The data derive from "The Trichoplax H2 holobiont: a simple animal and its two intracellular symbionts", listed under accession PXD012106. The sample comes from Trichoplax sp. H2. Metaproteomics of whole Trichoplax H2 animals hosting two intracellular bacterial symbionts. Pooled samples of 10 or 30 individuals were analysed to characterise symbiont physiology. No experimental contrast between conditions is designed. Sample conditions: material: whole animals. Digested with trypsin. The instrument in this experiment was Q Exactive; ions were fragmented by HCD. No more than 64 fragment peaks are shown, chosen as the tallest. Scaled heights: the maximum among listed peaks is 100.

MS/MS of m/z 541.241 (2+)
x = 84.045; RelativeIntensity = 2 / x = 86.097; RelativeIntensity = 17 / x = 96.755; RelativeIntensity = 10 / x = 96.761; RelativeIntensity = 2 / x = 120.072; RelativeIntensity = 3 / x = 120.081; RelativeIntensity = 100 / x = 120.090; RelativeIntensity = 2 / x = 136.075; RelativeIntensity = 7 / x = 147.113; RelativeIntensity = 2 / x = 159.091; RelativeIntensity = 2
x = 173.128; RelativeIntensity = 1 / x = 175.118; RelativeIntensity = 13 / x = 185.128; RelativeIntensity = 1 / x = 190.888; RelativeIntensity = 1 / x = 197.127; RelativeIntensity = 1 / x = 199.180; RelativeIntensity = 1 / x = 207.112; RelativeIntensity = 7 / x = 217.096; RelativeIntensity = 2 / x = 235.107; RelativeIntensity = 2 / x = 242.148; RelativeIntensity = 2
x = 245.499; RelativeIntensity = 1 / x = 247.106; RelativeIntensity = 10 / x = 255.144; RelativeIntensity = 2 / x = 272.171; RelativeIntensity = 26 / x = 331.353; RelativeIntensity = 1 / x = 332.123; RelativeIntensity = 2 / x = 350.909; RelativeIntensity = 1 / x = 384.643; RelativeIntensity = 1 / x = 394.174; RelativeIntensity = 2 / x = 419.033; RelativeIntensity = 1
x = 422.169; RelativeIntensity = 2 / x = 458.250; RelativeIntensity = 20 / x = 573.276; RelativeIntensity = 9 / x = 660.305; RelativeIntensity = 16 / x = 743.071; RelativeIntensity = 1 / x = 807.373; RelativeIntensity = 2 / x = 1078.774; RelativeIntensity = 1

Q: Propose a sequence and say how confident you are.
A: [-17.0265]-QYFSDWPR (99%)

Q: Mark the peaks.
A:
84.045 a1
120.081 F immonium
136.075 Y immonium
159.091 W immonium
175.118 y1
207.112 FS-CO internal
217.096 FS-H2O internal
235.107 FS internal
247.106 a2
255.144 y2-NH3
272.171 y2
394.174 a3
422.169 b3
458.250 y3
573.276 y4
660.305 y5
807.373 y6

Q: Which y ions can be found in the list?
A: y1, y2, y3, y4, y5 and y6.

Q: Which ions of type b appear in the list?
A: b3.

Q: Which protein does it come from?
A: HP domain-containing protein (TRIADDRAFT_54421, B3RRZ6, Trichoplax adhaerens), residues 363 to 370.

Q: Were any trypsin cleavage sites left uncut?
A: It has none.